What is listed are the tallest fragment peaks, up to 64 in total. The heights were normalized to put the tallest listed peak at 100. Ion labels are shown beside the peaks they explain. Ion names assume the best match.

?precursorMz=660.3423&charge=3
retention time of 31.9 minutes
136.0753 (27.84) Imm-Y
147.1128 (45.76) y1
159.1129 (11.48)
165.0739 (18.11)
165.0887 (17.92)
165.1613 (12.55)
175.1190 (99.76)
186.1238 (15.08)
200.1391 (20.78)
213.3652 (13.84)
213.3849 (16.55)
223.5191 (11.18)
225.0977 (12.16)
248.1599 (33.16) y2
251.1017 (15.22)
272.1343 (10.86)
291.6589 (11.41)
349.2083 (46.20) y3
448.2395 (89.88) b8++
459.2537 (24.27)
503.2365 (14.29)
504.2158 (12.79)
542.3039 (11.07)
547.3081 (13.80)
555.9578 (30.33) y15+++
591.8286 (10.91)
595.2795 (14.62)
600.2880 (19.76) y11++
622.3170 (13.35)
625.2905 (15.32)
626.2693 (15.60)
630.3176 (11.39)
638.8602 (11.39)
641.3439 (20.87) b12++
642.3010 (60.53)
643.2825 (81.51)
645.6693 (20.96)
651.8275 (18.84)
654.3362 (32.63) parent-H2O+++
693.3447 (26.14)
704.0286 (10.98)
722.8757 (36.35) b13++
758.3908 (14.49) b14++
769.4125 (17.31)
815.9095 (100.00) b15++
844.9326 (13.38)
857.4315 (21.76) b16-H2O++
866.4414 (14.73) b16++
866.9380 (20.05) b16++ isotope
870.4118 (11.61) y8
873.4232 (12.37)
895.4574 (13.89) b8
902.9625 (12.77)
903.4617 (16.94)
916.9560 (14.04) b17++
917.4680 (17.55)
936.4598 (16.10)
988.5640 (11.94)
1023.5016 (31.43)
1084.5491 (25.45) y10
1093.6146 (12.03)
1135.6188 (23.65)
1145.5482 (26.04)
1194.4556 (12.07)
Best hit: VVDRRPGDITTAYADTTK
ID confidence: 0.99
Modifications: none
Calculated mass: 1978.0120 Da
Error: -3.5 ppm
Intensity explained: 41%
Backbone bonds with an ion: 10 of 17
Neutral mass: 1978.005 Da

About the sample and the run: The analysed material came from Maribacter sp. MAR_2009_72. Conditions of this sample: strain: MAR_2009_72 (DSM 29384); material: cells; medium: HaHa_100V with 0.3 g/L casamino acids; treatment: galactose; dose: 2 g/L; time: harvest at OD600 0.25. Peptides were generated by digestion with trypsin. Run on Q Exactive HF, fragmented with HCD.